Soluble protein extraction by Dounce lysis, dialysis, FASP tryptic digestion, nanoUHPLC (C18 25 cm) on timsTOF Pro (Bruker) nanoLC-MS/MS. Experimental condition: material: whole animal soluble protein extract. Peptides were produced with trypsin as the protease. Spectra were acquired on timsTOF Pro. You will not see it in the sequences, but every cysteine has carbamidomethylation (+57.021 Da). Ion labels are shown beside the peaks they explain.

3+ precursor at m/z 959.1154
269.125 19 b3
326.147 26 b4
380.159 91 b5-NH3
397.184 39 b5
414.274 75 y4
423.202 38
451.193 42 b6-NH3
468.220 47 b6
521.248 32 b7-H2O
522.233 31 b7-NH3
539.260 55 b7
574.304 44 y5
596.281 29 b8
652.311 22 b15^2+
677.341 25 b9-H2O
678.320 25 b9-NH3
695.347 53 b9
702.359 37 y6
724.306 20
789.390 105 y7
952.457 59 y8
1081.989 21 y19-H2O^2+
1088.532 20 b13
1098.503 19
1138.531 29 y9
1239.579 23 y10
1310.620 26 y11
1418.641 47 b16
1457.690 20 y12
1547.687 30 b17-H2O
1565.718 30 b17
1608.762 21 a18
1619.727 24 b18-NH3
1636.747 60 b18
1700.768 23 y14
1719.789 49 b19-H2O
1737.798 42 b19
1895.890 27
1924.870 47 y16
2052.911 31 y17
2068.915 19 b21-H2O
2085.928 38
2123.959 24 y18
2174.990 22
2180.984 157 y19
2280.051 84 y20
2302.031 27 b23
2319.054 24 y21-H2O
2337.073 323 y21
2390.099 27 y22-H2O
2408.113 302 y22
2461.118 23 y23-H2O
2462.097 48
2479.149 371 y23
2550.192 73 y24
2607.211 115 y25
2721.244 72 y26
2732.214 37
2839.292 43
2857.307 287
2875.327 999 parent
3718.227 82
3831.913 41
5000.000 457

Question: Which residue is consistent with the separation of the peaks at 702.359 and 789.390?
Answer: A gap of 87.031 fits serine (S), residue mass 87.032.

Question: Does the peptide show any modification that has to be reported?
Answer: No, none to report.

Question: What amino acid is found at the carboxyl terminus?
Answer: Lysine, i.e. K.

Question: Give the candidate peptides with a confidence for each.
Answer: GPNGAAAGVGAQHSQDFATWYSQCPGLK
Match probability: 99%
Alternative assignments: nothing close

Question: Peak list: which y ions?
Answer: y4, y5, y6, y7, y8, y9, y10, y11, y12, y14, y16, y17, y18, y19, y20, y21, y22, y23, y24, y25 and y26.

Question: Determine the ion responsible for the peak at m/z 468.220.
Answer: m/z 468.220 = b6; the first 6 residues (GPNGAA), charge 1+.

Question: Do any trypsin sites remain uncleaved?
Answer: No.

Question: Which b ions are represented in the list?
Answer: b3, b4, b5, b6, b7, b8, b9, b13, b15, b16, b17, b18, b19 and b23.